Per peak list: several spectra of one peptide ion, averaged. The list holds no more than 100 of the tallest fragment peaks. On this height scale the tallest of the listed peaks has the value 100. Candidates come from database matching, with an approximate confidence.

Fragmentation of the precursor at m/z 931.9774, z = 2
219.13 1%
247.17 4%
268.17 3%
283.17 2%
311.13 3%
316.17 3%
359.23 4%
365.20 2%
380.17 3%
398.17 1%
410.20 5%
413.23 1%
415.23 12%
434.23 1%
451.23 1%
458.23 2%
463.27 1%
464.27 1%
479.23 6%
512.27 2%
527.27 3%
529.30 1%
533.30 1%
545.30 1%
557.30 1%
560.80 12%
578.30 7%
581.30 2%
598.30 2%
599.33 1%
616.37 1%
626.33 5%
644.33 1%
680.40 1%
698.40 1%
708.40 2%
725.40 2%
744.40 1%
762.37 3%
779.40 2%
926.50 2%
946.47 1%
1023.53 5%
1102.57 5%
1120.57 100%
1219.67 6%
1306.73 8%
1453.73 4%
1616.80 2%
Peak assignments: y3 359.23, y5 545.30, y6 708.40, y7 779.40, y8 926.50, y9 1023.53, y10 1120.57, y10(2+) 560.80, y11 1219.67, y12 1306.73, y13 1453.73, b2 247.17, b3 410.20, b4 557.30, b5 644.33, y5-H2O 527.27, y7-NH3 762.37, y10-H2O 1102.57, b5-H2O 626.33, b6-H2O 725.40, a2 219.13
Matches:
1. VFYFSVPPFAYADIAR | firm, 99%
Mods: none | Theoretical neutral mass: 1861.9403 Da | Intensity explained: 72% | Backbone bonds with an ion: 11 of 15

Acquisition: Organism(s): Rattus norvegicus. The data were collected using CID fragmentation. Expect fragment mass errors of up to 0.5 m/z.